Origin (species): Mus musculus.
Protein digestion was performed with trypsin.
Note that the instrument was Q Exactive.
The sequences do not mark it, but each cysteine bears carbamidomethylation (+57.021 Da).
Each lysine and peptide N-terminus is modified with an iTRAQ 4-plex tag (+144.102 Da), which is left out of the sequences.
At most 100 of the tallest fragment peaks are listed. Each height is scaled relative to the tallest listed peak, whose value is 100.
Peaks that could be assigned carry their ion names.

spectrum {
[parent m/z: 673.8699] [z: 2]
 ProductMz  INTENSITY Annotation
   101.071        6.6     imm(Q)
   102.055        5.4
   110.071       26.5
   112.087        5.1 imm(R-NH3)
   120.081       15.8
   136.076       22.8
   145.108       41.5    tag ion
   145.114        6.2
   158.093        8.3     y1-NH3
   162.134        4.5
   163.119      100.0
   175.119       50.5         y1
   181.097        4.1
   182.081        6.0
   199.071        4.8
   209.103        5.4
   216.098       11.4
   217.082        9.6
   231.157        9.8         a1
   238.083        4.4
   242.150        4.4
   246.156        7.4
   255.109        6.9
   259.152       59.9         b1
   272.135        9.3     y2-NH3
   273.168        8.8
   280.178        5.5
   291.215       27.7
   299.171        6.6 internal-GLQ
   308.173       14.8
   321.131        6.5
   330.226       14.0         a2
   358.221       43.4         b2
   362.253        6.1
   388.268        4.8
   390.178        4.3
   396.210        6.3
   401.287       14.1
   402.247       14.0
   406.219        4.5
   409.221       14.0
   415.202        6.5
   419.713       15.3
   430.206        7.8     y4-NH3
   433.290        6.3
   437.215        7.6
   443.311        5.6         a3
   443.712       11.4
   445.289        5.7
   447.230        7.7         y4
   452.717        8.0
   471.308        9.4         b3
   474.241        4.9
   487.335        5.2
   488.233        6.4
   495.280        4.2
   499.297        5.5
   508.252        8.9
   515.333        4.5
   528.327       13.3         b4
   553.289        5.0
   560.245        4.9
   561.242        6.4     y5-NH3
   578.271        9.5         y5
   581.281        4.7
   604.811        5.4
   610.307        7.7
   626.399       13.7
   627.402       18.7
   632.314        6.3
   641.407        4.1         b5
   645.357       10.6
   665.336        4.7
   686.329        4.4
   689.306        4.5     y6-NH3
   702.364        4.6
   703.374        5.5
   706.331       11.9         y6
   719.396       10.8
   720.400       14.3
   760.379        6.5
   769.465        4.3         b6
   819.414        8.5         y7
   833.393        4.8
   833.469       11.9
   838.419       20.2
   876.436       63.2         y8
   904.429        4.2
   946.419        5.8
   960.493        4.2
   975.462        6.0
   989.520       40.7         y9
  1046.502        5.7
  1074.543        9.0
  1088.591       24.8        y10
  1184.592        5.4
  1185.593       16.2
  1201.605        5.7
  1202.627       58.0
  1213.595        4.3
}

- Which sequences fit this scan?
  #1 NVIGLQMGTNR (high, 99%)

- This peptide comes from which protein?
  Transgelin-2 (Tagln2, Q9WVA4), residues 172 to 182.

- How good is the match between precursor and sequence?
  The theoretical value, m/z 673.8702, yields a relative error of -0.4 ppm.

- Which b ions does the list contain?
  b1, b2, b3, b4, b5 and b6.